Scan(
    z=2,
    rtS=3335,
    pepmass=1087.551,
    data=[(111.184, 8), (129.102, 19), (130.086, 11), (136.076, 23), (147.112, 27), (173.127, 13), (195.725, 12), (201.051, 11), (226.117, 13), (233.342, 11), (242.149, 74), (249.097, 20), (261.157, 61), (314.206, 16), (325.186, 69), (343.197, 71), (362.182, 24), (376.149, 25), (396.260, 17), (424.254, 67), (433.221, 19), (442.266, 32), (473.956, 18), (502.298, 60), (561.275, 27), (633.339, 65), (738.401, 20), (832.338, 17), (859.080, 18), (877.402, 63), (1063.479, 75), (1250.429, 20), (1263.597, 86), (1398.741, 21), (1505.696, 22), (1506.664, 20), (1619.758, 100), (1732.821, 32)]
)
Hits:
1. LQTVINNQSLWDEMLQNK (prob. 99%)
Theoretical neutral mass: 2173.0838 Da; Cleavages seen: 12 of 17; Source protein: Thioredoxin domain-containing protein 3 (NME8, Q8N427); Observed mass: 2173.087 Da; Order not shown by the fragments: L1-Q2, N7-Q8, S9-L10, D12-E13, L15-Q16
Ions assigned: [(129.102, "y1-H2O"), (130.086, "y1-NH3"), (147.112, "y1"), (242.149, "b2"), (261.157, "y2"), (314.206, "int TVI"), (325.186, "b3-H2O"), (343.197, "b3"), (424.254, "b4-H2O"), (442.266, "b4"), (502.298, "y4"), (633.339, "y5"), (877.402, "y7"), (1063.479, "y8"), (1263.597, "y10"), (1505.696, "y12"), (1619.758, "y13"), (1732.821, "y14")]

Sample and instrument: The sample analysed here came from Homo sapiens. Fragmentation method: HCD.